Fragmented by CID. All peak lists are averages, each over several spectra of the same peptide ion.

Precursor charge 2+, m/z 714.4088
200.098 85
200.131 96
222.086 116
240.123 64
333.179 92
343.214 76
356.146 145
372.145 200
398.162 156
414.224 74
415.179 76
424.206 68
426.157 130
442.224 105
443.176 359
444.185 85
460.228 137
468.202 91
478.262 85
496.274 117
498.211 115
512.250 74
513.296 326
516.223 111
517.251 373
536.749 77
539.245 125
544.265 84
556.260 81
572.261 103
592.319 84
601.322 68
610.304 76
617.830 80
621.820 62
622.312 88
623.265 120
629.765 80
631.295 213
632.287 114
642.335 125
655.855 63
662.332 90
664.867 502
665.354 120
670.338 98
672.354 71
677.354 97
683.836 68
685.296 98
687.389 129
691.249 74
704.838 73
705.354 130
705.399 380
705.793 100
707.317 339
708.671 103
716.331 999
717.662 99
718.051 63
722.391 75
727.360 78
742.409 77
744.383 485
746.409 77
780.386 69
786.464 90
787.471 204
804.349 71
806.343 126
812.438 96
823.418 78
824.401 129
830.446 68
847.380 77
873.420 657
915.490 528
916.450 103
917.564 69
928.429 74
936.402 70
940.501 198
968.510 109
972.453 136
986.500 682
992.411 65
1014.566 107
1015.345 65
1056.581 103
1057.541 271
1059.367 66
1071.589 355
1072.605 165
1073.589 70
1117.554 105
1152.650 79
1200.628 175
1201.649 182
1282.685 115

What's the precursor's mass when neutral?
It is 1426.803 Da, since (m/z − 1.00728) × 2 gives that value.

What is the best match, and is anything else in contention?
VKEGVEVAQLVEK
Conf.: 99%

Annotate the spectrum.
414.224 b4
415.179 int. EGVE
496.274 b5-17
513.296 b5
592.319 y11-17(2+)
642.335 b6
655.855 y12-18(2+)
664.867 y12(2+)
687.389 y6
705.399 p-18(2+)
786.464 y7
812.438 b8
915.490 y8
940.501 b9
1014.566 y9
1071.589 y10
1072.605 y10 isotope
1152.650 b11
1200.628 y11
1201.649 y11 isotope

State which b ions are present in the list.
b4, b5, b6, b8, b9 and b11.

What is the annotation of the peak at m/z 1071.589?
m/z 1071.589 is assigned as y10, that is, the last 10 residues (GVEVAQLVEK), charge 1+.